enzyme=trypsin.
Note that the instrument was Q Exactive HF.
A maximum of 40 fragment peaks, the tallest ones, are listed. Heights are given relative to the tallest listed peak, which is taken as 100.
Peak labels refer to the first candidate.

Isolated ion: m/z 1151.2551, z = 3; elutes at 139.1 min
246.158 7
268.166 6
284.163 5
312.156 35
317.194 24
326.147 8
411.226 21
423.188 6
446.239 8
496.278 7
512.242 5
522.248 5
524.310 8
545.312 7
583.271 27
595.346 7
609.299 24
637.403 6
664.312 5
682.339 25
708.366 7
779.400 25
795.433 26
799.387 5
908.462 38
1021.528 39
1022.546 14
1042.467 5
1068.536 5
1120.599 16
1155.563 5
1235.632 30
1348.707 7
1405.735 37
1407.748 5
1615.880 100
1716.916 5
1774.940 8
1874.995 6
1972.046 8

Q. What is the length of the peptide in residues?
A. It contains 33 residues.

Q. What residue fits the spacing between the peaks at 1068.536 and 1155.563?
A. The peaks are 87.027 apart, matching serine (S) with residue mass 87.032.

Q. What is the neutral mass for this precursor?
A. With 1.00728 as the proton mass, (m/z − 1.00728) × 3 = 3450.743 Da.

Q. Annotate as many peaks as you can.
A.
m/z 246.16: y2 +AR
m/z 317.19: y3 +A
m/z 446.24: y4 +E
m/z 609.30: y5 +Y
m/z 708.37: y6 +V
m/z 779.40: y7 +A
m/z 908.46: y8 +E
m/z 1021.53: y9 +I
m/z 1120.60: y10 +V
m/z 1235.63: y11 +D
m/z 1348.71: y12 +L
m/z 1405.74: y13 +G
m/z 1615.88: y15 +PL
m/z 1716.92: y16 +T
m/z 1875.00: y18 +TG
m/z 1972.05: y19 +P
m/z 583.27: b6
m/z 682.34: b7 +V
m/z 795.43: b8 +I
m/z 1068.54: b10 +LC[+57.0215]
m/z 1155.56: b11 +S
m/z 268.17: internal PLG
m/z 312.16: internal PDV
m/z 326.15: internal PNN
m/z 411.23: internal PDVV
m/z 496.28: internal PLGLD
m/z 524.31: internal PDVVI
m/z 595.35: internal PLGLDV

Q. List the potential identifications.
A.
  AAEPDVVILC[+57.0215]SPNNPTGTPLGLDVIEAVYEAAR (prob. 0.99)

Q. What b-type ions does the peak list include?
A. b6, b7, b8, b10 and b11.

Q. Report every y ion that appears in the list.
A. y2, y3, y4, y5, y6, y7, y8, y9, y10, y11, y12, y13, y15, y16, y18 and y19.

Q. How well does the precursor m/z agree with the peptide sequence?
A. Calculated m/z: 1151.2520; error: +2.7 ppm.

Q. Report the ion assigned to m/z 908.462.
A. The peak at m/z 908.462 is assigned to y8, which represents the last 8 residues (EAVYEAAR), charge 1+.